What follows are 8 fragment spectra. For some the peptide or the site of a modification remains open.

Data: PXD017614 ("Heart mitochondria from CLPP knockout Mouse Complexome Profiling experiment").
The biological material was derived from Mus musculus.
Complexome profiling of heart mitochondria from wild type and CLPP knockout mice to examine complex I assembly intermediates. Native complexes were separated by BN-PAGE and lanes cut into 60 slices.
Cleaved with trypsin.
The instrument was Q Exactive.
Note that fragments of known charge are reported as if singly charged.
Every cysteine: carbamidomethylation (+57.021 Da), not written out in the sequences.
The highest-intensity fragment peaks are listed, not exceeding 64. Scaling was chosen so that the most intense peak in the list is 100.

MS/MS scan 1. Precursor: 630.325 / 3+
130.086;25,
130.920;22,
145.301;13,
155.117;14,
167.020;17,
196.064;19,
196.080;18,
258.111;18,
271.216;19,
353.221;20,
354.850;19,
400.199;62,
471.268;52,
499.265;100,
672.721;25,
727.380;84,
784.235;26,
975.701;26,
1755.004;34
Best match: RGGEVLDSSQDDIKLEK (60%) / other (40%)
Peak identities:
b5: 499.265
b7: 727.380
b4: 400.199
a5: 471.268
y1-NH3: 130.086

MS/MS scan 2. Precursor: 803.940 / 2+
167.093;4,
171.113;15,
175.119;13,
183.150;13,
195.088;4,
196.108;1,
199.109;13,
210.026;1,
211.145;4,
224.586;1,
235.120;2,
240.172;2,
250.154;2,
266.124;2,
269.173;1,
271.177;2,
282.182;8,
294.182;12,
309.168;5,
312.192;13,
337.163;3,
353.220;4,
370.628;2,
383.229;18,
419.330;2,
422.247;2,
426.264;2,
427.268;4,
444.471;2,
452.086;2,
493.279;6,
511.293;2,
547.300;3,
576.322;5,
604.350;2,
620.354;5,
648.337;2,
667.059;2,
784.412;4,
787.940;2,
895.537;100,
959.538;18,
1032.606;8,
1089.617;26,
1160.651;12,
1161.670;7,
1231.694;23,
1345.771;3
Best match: TPIAAGHPSM[Oxidation]NLLLR (90%)
Mods: oxidation on M10 | Calculated monoisotopic mass: 1605.8661 Da
Peak identities:
y8-CH4SO: 895.537
y10-CH4SO: 1089.617
y12-CH4SO: 1231.694
b4: 383.229
y8: 959.538
a2: 171.113
y1: 175.119
b3: 312.192
b2: 199.109
b3-H2O: 294.182
y11-CH4SO: 1160.651
int PIA: 282.182
b6-H2O: 493.279
a7: 620.354
int PIAA: 353.220
int PIAAGH: 547.300
int AAGH: 337.163
b7: 648.337
b6: 511.293
int AGH: 266.124
y2-NH3: 271.177

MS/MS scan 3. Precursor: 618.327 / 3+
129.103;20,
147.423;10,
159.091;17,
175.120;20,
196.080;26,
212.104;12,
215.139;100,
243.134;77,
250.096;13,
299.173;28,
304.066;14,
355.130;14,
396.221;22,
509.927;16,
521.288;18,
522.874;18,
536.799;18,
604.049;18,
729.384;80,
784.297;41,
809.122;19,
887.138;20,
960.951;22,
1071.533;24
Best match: LELQGIQGAVDHAAAFGR (90%)
Mods: none | Calculated monoisotopic mass: 1851.9591 Da
Peak identities:
a2: 215.139
y7: 729.384
b2: 243.134
int LQG: 299.173
y11: 1071.533
y1: 175.120
y5: 521.288

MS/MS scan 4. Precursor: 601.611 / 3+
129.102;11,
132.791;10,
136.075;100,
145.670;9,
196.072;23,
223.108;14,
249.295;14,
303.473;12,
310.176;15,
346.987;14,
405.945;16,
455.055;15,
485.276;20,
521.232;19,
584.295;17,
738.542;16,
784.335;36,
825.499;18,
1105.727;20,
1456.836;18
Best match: KGADIM[Oxidation]YTGTLDCWR (60%) / other (40%)
Peak identities:
immonium Y: 136.075
b5: 485.276
y3: 521.232
b11++: 584.295

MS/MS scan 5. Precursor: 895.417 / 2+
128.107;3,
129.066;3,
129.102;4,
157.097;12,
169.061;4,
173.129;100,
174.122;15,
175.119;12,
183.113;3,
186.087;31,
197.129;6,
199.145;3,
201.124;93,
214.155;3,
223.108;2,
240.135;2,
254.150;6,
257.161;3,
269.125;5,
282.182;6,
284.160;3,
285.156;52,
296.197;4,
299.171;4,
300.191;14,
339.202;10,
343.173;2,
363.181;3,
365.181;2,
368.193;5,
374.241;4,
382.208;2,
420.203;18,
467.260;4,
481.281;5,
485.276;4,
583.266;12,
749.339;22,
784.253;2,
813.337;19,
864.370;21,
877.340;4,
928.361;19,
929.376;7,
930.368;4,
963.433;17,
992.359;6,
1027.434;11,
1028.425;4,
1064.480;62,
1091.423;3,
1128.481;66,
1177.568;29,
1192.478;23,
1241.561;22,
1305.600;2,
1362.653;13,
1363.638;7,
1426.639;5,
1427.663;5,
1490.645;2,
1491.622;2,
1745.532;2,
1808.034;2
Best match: TVVGQITVDM[Oxidation]M[Oxidation]YGGMR (99%)
Mods: oxidation on M10 and oxidation on M11 | Calculated monoisotopic mass: 1788.8209 Da
Peak identities:
a2: 173.129
b2: 201.124
y10-CH4SO: 1128.481
int VGQ: 285.156
y10: 1192.478
y11-CH4SO: 1241.561
y7-CH4SO: 813.337
y8-CH4SO: 928.361
y4: 420.203
b3: 300.191
y5: 583.266
y1: 175.119
y9-CH4SO: 1027.434
b4-H2O: 339.202
y8: 992.359
b3-H2O: 282.182
y13-CH4SO: 1426.639
b13: 1427.663
y7: 877.340
b5: 485.276
b5-H2O: 467.260
int GQI: 299.171
b2-H2O: 183.113
y9: 1091.423
y3: 363.181
y13: 1490.645

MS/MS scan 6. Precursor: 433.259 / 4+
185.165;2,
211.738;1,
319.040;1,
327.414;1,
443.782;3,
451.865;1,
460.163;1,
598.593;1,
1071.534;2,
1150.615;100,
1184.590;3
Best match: KFVM[Oxidation]KPPQVVRVGTK (60%) / other (40%)
Peak identities:
y8++: 443.782

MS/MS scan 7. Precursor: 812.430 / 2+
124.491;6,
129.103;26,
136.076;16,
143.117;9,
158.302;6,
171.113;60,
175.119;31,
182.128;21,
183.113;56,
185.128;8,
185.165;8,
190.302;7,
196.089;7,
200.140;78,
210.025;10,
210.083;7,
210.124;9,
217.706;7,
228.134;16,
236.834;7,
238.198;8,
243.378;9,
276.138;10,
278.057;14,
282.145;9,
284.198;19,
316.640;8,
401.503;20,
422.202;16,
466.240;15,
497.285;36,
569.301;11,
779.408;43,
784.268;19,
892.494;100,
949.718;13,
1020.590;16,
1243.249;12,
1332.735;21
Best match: QVAGTM[Oxidation]KLELAQYR (90%)
Mods: oxidation on M6 | Calculated monoisotopic mass: 1622.8450 Da
Peak identities:
y7: 892.494
a2: 200.140
int VA: 171.113
y6: 779.408
y1: 175.119
y12-CH4SO: 1332.735
b2: 228.134
immonium Y: 136.076
y8: 1020.590
y3: 466.240
int M[Oxidation]K: 276.138
b3-NH3: 282.145
int VA-CO: 143.117
b2-H2O: 210.124
int LA: 185.128

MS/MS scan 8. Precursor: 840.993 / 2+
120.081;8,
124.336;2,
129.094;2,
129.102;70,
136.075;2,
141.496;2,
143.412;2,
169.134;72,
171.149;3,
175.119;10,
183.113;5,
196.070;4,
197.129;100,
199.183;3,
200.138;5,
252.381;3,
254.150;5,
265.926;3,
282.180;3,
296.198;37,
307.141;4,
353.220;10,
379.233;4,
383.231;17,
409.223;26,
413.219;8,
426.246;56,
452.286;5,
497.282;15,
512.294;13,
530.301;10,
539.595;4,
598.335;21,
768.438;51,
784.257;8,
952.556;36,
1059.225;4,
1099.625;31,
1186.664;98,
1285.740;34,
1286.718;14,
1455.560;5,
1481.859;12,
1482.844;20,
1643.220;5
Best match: AKPVVSFIAGITAPPGR (95%)
Mods: none | Calculated monoisotopic mass: 1679.9723 Da
Peak identities:
int PV: 197.129
y12: 1186.664
int PV-CO: 169.134
y4: 426.246
y8: 768.438
int PVV: 296.198
y10: 952.556
y13: 1285.740
y11: 1099.625
y4-NH3: 409.223
y6: 598.335
int PVVS: 383.231
y5: 497.282
y15: 1481.859
y1: 175.119
int PVVSF: 530.301
immonium F: 120.081
b2-NH3: 183.113
b2: 200.138
b4-NH3: 379.233